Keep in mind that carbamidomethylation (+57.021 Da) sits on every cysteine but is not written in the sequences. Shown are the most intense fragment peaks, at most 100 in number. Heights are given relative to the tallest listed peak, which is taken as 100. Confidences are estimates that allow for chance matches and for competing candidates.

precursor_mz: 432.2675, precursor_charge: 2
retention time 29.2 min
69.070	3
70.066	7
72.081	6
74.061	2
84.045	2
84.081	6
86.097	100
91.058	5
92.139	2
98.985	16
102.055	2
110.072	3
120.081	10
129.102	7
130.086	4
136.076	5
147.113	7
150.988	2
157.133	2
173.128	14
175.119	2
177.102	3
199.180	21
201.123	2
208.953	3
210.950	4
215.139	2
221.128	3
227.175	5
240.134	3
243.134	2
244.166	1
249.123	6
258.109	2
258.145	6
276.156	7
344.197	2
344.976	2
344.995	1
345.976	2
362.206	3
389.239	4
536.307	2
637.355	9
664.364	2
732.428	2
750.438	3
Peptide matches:
1. ILTFIEK (confidence 99%)
Molecular formula: C42H70N8O11
Theoretical neutral mass: 862.5164 Da
Error: +4.7 ppm
Explained intensity: 70%
Cleavages seen: 6 of 6
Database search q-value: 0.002
Observed mass: 862.520 Da
Order taken from the database: none
Ions assigned:
m/z 74.061: immonium T
m/z 84.045: immonium E-H2O
m/z 84.081: immonium K-NH3
m/z 86.097: immonium L/I
m/z 102.055: immonium E
m/z 120.081: immonium F
m/z 129.102: y1-H2O+
m/z 130.086: y1-NH3+
m/z 147.113: y1+
m/z 199.180: a2+
m/z 215.139: internal LT
m/z 221.128: internal TF-CO
m/z 227.175: b2+
m/z 243.134: internal IE
m/z 249.123: internal TF
m/z 258.145: y2-H2O+
m/z 276.156: y2+
m/z 344.197: internal LTF-H2O
m/z 362.206: internal LTF
m/z 389.239: y3+
m/z 536.307: y4+
m/z 637.355: y5+
m/z 732.428: y6-H2O+
m/z 750.438: y6+

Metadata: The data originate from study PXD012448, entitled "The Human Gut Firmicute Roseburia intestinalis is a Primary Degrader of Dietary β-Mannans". Organism(s): Roseburia intestinalis L1-82. Experimental condition: strain: L1-82; genome: PRJNA30005; medium: YCFA with 0.5% acetylated galactoglucomannan; time: mid-exponential phase. Digested with trypsin. Mass spectrometer: Q Exactive. Fragmentation method: HCD.